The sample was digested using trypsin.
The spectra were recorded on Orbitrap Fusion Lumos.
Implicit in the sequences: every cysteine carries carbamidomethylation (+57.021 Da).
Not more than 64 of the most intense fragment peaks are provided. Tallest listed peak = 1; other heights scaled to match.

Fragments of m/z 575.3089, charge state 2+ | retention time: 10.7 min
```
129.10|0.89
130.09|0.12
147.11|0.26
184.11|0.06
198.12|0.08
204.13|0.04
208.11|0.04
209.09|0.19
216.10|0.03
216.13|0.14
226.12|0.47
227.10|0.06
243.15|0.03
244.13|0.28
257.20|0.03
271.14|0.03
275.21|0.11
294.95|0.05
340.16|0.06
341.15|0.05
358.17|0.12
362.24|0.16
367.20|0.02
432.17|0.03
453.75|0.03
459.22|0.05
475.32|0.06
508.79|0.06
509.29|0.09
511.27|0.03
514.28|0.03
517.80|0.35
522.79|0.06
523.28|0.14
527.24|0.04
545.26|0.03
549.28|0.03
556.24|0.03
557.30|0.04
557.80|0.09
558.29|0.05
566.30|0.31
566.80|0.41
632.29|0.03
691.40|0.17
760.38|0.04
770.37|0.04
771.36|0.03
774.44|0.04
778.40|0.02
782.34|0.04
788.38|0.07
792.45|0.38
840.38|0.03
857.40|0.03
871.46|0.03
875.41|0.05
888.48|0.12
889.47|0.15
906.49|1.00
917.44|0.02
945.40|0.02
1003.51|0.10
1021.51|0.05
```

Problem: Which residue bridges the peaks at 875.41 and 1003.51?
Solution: Gap 128.10: lysine (K), residue mass 128.09.

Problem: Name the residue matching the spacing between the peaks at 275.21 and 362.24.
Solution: The gap is 87.03, which matches serine (S), residue mass 87.03.

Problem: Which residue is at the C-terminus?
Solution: Lysine, i.e. K.

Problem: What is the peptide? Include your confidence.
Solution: DKNTDTLSKK, 0.99

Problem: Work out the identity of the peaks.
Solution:
  147.11 y1 +K
  275.21 y2 +K
  362.24 y3 +S
  475.32 y4 +L
  691.40 y6 +DT
  792.45 y7 +T
  906.49 y8 +N
  453.75 y8^2
  517.80 y9^2 +K
  244.13 b2 +DK
  358.17 b3 +N
  459.22 b4 +T
  788.38 b7 +DTL
  875.41 b8 +S
  1003.51 b9 +K
  129.10 y1-H2O
  130.09 y1-NH3
  257.20 y2-H2O
  774.44 y7-H2O
  888.48 y8-H2O
  889.47 y8-NH3
  508.79 y9-H2O^2
  509.29 y9-NH3^2
  226.12 b2-H2O
  227.10 b2-NH3
  340.16 b3-H2O
  341.15 b3-NH3
  556.24 b5-H2O
  770.37 b7-H2O
  771.36 b7-NH3
  857.40 b8-H2O
  216.13 a2
  760.38 a7
  566.30 prec-H2O^2
  566.80 prec-NH3^2
  216.10 NT internal
  243.15 KN internal
  432.17 NTDT internal

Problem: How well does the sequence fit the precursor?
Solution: theoretical_mz=575.3091; error=-0.4 ppm.

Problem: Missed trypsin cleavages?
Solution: Cleavage was missed after K2 and K9, for a total of 2.

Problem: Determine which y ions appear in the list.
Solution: y1, y2, y3, y4, y6, y7, y8 and y9.